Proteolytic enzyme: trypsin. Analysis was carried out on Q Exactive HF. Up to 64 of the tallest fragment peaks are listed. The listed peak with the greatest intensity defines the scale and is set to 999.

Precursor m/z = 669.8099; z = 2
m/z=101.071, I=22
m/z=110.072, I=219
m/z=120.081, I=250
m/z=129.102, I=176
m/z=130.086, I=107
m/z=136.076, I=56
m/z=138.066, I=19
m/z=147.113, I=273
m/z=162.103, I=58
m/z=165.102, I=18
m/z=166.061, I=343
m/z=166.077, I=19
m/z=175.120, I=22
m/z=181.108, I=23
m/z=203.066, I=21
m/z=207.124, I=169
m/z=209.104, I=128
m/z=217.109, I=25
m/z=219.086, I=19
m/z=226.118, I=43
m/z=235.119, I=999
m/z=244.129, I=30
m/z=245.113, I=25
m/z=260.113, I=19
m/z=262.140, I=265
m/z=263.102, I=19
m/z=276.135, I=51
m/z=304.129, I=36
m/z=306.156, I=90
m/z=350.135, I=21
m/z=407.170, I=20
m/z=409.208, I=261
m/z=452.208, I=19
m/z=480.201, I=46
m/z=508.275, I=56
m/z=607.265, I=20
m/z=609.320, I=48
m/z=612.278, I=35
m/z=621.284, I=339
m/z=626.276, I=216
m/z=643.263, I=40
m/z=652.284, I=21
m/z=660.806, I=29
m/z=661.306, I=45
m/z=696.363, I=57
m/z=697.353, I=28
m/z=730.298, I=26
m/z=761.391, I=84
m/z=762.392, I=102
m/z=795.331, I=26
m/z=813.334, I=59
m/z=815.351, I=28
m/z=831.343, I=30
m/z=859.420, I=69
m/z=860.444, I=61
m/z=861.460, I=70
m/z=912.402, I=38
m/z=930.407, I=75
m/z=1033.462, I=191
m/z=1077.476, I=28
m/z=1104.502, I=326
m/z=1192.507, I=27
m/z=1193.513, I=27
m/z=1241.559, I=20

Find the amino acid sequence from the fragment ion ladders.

Precursor m/z 669.8099, charge 2+, neutral mass 1337.605 Da.

From a start of water plus a proton (19.018), the y ions read from the C-terminal end:
y1 147.113: +128.095 = K
y2 262.140: +115.027 = D
y3 409.208: +147.068 = F
y4 508.275: +99.067 = V
y5 609.320: +101.045 = T
y6 696.363: +87.043 = S
y7 859.420: +163.057 = Y
y8 1033.462: +174.042 = C(+71.04)
y9 1104.502: +71.040 = A
y10 1241.559: +137.057 = H
Interval from the last y ion to the full peptide (MH+): 97.05 = P

b series (read from the N-terminus; start 1.007, a proton):
b2 235.119: +234.112 = a gap (could be A + Y, or F + S, or H + P, in either order)
b3 306.156: +71.037 = A
b4 480.201: +174.045 = C(+71.04)
b5 643.263: +163.062 = Y
b6 730.298: +87.035 = S
b7 831.343: +101.045 = T
b8 930.407: +99.064 = V
b9 1077.476: +147.069 = F
b10 1192.507: +115.031 = D
Subtract the last b ion from the whole peptide (MH+, less water): 128.09 = K

This spectrum was matched to PHAC[Propionamide]YSTVFDK, which has a computed mass of 1337.607 Da.

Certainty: 0.99
Explained peaks: 110.07: imm. H; 120.08: imm. F; 129.10: y1-18; 130.09: y1-17; 136.08: imm. Y; 147.11: y1; 181.11: int(HA-28); 207.12: a2; 209.10: int(HA); 217.11: b2-18; 235.12: b2; 244.13: y2-18; 245.11: y2-17; 262.14: y2; 263.10: int(FD); 306.16: b3; 407.17: b7-18^2+; 409.21: y3; 452.21: a4; 480.20: b4; 508.28: y4; 609.32: y5; 612.28: y10-18^2+; 621.28: y10^2+; 643.26: b5; 660.81: precursor-18^2+; 661.31: precursor-18^2+ M+1; 696.36: y6; 730.30: b6; 813.33: b7-18; 831.34: b7; 859.42: y7; 912.40: b8-18; 930.41: b8; 1033.46: y8; 1077.48: b9; 1104.50: y9; 1192.51: b10; 1193.51: b10 M+1; 1241.56: y10